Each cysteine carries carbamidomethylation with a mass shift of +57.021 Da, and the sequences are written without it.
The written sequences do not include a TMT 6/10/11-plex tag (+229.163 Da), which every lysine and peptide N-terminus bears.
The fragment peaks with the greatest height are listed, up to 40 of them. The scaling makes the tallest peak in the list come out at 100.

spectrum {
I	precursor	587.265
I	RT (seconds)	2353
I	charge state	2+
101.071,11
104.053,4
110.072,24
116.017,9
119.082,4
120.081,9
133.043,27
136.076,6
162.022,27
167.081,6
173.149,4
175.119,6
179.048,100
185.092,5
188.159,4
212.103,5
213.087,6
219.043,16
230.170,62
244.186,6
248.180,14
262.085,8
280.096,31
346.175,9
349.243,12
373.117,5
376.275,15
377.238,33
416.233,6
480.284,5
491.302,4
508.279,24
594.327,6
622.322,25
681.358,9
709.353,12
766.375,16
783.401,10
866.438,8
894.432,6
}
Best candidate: FMNSGQTC, 99%
Monoisotopic mass: 1172.5157 Da
Explained intensity: 68%
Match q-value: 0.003
Organism: Homo sapiens
Observed mass: 1172.515 Da
Peak assignments: 179.048 is y1 | 230.170 is intact tag | 377.238 is b1 | 280.096 is y2 | 133.043 is imm(C(cam)) | 622.322 is b3 | 508.279 is b2 | 766.375 is b5 | 709.353 is b4 | 349.243 is a1 | 101.071 is imm(Q) | 681.358 is a4 | 120.081 is imm(F) | 262.085 is y2-H2O | 866.438 is a6 | 594.327 is a3 | 894.432 is b6 | 480.284 is a2 | 104.053 is imm(M)

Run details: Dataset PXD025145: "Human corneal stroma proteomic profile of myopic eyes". The sample was obtained from Homo sapiens. Cross-sectional case-control study comparing the corneal stroma proteome of eyes with low versus high myopia, using lenticules removed during small incision lenticule extraction surgery. Nine eyes per group were pooled into three mixtures per group, labelled with TMT and analysed together in one multiplex split into fractions; key proteins were validated by PRM. Proteins were proteolysed with trypsin. Which instrument and fragmentation? Q Exactive and HCD.